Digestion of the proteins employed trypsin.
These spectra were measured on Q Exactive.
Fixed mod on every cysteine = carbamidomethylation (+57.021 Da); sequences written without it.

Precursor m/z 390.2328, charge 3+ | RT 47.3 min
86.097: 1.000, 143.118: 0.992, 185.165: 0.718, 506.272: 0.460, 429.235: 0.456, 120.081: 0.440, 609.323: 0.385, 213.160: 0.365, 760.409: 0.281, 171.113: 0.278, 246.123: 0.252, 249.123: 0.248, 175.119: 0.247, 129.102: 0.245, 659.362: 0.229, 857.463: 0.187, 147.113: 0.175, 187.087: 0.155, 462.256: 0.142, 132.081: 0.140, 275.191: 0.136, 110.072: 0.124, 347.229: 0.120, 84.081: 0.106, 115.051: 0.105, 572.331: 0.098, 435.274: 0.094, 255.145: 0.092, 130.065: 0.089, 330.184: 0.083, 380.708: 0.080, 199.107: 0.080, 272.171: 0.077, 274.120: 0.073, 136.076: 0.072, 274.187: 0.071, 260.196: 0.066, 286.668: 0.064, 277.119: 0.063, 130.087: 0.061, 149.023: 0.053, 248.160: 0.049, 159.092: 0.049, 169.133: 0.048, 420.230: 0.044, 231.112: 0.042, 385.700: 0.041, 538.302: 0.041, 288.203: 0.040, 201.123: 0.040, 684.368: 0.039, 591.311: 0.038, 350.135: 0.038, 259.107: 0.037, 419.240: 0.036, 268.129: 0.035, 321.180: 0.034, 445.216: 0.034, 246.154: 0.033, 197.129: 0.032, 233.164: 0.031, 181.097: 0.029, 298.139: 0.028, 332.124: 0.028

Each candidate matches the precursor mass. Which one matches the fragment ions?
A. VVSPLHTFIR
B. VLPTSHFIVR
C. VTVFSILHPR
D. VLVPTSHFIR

Option D, VLVPTSHFIR.

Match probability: 99%
Peaks accounted for: 175.12 y1 +R, 288.20 y2 +I, 435.27 y3 +F, 572.33 y4 +H, 286.67 y4++, 659.36 y5 +S, 330.18 y5++, 760.41 y6 +T, 380.71 y6++, 857.46 y7 +P, 429.24 y7++, 213.16 b2 +VL, 321.18 y5-H2O++, 420.23 y7-H2O++, 185.17 a2, 169.13 int VP-CO, 171.11 int PT-CO, 181.10 int PT-H2O, 197.13 int VP, 199.11 int PT, 86.10 imm(L/I), 110.07 imm(H), 120.08 imm(F)